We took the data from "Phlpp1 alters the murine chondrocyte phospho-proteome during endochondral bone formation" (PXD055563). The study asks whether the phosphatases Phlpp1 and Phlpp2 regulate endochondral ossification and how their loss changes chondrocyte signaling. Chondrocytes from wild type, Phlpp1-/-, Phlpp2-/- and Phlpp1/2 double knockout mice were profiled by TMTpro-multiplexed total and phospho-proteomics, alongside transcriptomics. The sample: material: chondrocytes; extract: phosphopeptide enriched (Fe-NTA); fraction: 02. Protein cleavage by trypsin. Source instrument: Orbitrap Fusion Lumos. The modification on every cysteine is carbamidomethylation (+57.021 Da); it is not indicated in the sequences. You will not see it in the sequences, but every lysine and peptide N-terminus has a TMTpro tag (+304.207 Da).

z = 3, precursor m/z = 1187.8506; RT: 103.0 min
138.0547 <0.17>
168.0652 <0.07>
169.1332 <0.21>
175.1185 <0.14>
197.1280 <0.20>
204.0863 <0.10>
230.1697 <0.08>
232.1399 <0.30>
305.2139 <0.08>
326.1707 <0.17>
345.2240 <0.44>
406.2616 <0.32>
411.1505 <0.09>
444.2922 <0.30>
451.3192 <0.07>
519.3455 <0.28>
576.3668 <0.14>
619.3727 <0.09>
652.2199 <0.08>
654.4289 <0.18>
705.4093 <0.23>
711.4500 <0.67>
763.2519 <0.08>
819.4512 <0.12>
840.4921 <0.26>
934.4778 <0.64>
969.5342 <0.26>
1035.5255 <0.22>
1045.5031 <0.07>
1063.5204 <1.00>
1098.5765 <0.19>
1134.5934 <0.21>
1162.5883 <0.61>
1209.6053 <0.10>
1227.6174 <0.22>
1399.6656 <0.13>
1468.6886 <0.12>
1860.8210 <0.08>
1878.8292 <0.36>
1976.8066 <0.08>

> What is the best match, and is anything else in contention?
- TIGENDEVPVEPES(ph)DS(ph)GDEEEEGPIVLGR (prob. 99%)

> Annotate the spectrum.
{"169.13": "int VP-CO", "175.12": "y1", "197.13": "int VP", "232.14": "y2", "305.21": "tag ion", "326.17": "int EVP", "345.22": "y3", "406.26": "b1", "444.29": "y4", "519.35": "b2", "576.37": "b3", "654.43": "y6", "705.41": "b4", "711.45": "y7", "819.45": "b5", "840.49": "y8", "934.48": "b6", "969.53": "y9", "1035.53": "a7", "1045.50": "b7-H2O", "1063.52": "b7", "1098.58": "y10", "1134.59": "a8", "1162.59": "b8", "1209.61": "y11-H2O", "1227.62": "y11", "1399.67": "y13", "1468.69": "y14-H3PO4", "1976.81": "y18-H3PO4"}

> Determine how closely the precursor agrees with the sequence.
The calculated m/z comes out at 1187.8504, for an error of +0.2 ppm.

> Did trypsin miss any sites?
Zero.